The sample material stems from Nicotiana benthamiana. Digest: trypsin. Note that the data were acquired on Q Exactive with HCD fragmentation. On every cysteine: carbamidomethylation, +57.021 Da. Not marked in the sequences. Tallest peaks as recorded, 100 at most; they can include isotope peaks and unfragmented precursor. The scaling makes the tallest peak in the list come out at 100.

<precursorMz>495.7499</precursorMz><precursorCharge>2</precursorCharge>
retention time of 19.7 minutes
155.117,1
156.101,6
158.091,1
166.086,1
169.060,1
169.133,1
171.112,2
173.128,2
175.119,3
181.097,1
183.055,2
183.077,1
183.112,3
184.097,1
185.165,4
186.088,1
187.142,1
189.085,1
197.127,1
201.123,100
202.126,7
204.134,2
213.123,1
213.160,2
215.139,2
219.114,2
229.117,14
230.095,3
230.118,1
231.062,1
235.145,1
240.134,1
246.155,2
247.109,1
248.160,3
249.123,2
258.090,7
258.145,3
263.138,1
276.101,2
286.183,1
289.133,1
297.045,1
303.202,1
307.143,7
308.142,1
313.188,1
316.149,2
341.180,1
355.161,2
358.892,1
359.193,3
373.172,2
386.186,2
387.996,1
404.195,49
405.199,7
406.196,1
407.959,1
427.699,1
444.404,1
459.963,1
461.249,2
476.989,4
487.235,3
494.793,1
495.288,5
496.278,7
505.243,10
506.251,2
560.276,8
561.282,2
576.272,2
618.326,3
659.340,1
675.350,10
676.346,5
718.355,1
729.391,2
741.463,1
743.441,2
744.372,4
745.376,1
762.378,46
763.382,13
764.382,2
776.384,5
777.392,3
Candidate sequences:
1) DISGLTPCK | near certain
Modifications: only the fixed ones | Chemical formula: C41H71N11O15S | Calculated monoisotopic mass: 989.4852 Da | Bond coverage: 6 of 8 | Observed mass: 989.485 Da | Termini: one end was not made by the enzyme | Stretches of unproven order: D1-I2, C8-K9
Fragment matches:
171.112 → internal GL
187.142 → internal LT-CO
197.127 → internal LT-H2O
201.123 → a2
202.126 → a2 iso1
215.139 → internal LT
229.117 → b2
230.095 → internal PC-CO
230.118 → b2 iso1
240.134 → internal ISG-H2O
258.090 → internal PC
258.145 → internal ISG
289.133 → y2-H2O
307.143 → y2
316.149 → b3
355.161 → b4-H2O
359.193 → internal SGLT
373.172 → b4
386.186 → y3-H2O
404.195 → y3
405.199 → y3 iso1
487.235 → p-NH3++
505.243 → y4
506.251 → y4 iso1
618.326 → y5
675.350 → y6
744.372 → y7-H2O
745.376 → y7-H2O iso1
762.378 → y7
763.382 → y7 iso1
764.382 → y7 iso2